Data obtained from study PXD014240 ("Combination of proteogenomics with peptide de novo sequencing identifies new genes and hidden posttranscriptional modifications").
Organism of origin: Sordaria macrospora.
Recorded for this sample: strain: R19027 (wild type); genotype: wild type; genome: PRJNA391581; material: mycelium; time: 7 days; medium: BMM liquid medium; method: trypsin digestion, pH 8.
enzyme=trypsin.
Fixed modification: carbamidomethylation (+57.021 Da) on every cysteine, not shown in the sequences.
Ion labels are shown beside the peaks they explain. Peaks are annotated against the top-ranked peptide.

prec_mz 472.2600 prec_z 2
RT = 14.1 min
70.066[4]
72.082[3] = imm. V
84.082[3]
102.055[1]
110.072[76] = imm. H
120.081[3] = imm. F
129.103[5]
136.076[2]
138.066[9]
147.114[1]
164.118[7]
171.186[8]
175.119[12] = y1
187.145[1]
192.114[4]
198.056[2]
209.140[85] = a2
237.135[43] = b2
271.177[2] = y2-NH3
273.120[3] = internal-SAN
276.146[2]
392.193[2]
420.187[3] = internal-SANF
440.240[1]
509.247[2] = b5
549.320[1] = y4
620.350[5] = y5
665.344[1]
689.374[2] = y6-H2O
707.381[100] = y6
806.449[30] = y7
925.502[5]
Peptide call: HVSANFIR
How sure: 99%
PTMs: none
Calculated monoisotopic mass: 942.5035 Da
Error: +2.0 ppm
Intensity explained: 87%
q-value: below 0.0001
From protein: RFA2 protein (SMACR_04802, A0A8S9A6W6)
Location: 136-143
Measured neutral mass: 942.505 Da
Order taken from the database: F6-I7